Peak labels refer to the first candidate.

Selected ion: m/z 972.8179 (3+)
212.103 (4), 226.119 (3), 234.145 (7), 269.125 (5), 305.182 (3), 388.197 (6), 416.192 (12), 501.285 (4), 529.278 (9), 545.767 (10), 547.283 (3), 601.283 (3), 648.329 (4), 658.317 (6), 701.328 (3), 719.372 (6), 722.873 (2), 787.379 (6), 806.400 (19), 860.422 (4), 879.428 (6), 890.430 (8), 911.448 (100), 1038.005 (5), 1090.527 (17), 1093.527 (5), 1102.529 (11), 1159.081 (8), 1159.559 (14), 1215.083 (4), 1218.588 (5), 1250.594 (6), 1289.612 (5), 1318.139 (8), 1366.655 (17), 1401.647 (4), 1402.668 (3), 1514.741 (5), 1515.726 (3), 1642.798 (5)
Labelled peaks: {"y25^3+": 911.448, "y8": 806.400, "y25^2+": 1366.655, "y10": 1090.527, "internal-PGGGF": 416.192, "y19^2+": 1102.529, "y10^2+": 545.767, "y5-H2O": 529.278, "y20^2+": 1159.081, "y24^2+": 1318.139, "y2": 234.145, "y7": 719.372, "y11": 1218.588, "y18^2+": 1038.005, "y19-H2O^2+": 1093.527, "y23^2+": 1289.612, "internal-PGGG": 269.125, "internal-PGG": 212.103, "y6": 648.329, "y3": 305.182, "y5": 547.283, "y11-NH3^2+": 601.283, "y13^2+": 722.873}
Best hit: ALPGGGFIEEEKDELLQHFSATNQASK (prob. 99%)
Modifications: none | Molecular formula: C128H198N34O44 | Calculated mass: 2915.4301 Da | Precursor error: +0.6 ppm | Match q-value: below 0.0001 | From protein: RNA-binding protein 27 (Rbm27, Q5SFM8) | Organism: Mus musculus

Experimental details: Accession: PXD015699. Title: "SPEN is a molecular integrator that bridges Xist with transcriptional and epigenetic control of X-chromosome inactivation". The sample was obtained from Mus musculus. Sample details: material: nuclear extract; extract: GFP-trap immunoprecipitate. The proteins underwent trypsin digestion. Spectra from Q Exactive HF-X, fragmentation method HCD.